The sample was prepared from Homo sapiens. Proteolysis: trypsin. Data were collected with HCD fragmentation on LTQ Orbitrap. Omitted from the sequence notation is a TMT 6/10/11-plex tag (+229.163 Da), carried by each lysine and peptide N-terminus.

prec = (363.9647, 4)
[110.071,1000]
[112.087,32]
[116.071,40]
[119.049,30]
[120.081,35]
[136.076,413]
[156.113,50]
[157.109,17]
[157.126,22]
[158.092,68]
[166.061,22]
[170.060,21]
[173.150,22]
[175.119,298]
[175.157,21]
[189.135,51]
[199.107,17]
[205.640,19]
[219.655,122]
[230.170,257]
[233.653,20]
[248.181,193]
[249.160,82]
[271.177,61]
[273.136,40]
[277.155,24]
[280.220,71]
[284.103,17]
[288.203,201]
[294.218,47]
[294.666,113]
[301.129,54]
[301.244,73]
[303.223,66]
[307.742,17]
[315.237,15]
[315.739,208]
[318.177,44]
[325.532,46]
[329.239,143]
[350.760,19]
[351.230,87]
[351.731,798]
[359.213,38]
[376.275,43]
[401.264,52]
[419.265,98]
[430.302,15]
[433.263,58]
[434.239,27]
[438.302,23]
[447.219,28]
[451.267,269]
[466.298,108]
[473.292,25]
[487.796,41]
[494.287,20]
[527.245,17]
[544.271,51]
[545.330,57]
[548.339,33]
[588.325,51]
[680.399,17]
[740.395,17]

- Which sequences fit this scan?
  KDYHYLR
P(correct): 0.99

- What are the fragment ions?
  imm. H	110.071
b2^2+	351.731
imm. Y	136.076
y1	175.119
y3	451.267
tag ion	230.170
y2	288.203
y4^2+	294.666
YL-28 internal	249.160
y1-17	158.092
y2-17	271.177
b3^2+	433.263
YH internal	301.129
y4	588.325
b1^2+	294.218
YH-28 internal	273.136
imm. R-17	112.087
y3-17	434.239
YL internal	277.155
y1-18	157.109

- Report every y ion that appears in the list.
  y1, y2, y3 and y4.

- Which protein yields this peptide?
  Zinc finger CCHC domain-containing protein 2 (ZCCHC2, Q9C0B9), residues 140 to 146.